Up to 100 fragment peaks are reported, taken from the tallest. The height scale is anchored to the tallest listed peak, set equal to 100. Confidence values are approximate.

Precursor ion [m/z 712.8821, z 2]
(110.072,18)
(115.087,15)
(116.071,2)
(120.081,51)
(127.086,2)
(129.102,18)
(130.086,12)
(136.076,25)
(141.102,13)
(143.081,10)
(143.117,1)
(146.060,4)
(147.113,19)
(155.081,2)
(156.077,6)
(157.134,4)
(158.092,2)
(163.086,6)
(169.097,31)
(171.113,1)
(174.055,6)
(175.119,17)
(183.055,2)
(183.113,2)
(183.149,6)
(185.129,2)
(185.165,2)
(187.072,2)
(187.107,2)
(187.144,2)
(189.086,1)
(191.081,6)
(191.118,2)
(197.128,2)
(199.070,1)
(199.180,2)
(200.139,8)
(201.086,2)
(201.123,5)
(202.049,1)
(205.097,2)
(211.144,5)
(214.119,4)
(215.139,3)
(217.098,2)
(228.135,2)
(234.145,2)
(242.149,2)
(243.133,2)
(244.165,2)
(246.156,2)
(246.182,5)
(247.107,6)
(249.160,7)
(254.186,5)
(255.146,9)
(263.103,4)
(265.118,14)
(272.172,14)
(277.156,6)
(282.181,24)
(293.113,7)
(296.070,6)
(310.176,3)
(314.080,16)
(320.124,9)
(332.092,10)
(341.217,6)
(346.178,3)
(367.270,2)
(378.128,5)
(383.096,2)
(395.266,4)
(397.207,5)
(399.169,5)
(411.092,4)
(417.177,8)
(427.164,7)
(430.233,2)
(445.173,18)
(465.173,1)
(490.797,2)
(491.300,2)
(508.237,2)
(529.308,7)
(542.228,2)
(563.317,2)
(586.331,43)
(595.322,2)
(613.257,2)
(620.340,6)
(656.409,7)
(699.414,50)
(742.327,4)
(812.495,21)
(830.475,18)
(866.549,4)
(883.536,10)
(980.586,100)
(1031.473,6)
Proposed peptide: C[+39.9949]STLPAILGGSLPR - 70%
Neutral mass: 1423.750 Da
Fragment assignments:
158.092	y1-NH3
175.119	y1
228.135	int LGG
255.146	y2-NH3
272.172	y2
282.181	int LPA
314.080	b3-H2O
332.092	b3
341.217	int ILGG
395.266	int LPAI
417.177	a4
427.164	b4-H2O
445.173	b4
490.797	y10++
491.300	y10++ 13C
529.308	y5
542.228	b5
586.331	y6
613.257	b6
699.414	y7
812.495	y8
883.536	y9
980.586	y10

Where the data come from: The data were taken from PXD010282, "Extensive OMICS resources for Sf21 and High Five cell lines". Organisms in this study: Spodoptera frugiperda and Trichoplusia ni. Recorded for this sample: strain: Sf21; material: cells; extract: tryptic peptides, high pH reversed-phase prefractionated; method: MaxQuant Andromeda peak list, HCD FTMS. The peptides come from proteins digested with trypsin. Charge deconvolution was applied to those fragments whose charge was readable.